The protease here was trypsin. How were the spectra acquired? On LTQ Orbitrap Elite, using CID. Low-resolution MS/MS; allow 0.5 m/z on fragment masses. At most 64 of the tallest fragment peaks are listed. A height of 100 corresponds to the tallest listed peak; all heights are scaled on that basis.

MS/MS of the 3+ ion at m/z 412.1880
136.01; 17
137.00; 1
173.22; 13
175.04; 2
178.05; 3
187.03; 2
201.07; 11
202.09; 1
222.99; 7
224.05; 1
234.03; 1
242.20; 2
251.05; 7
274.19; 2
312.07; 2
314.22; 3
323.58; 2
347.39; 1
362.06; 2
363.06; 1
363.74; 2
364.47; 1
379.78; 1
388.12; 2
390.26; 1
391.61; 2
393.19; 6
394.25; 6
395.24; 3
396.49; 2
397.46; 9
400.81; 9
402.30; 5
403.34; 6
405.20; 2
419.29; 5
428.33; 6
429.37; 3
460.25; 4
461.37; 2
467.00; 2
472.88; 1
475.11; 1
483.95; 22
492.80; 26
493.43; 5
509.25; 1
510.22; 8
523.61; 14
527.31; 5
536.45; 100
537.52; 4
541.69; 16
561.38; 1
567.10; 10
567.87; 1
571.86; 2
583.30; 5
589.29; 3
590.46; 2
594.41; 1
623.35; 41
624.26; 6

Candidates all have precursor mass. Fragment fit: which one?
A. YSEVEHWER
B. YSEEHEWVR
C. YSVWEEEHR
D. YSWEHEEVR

The answer is YSEEHEWVR, option B. Match counts for b and y ions: 7 for A, 13 for B, 5 for C and 7 for D.

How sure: 0.99
Ion assignments: 136.01 -> imm(Y); 175.04 -> y1+; 251.05 -> b2+; 274.19 -> y2+; 428.33 -> y6++; 460.25 -> y3+; 461.37 -> y3+ 13C; 483.95 -> y7-H2O++; 492.80 -> y7++; 536.45 -> y8++; 589.29 -> y4+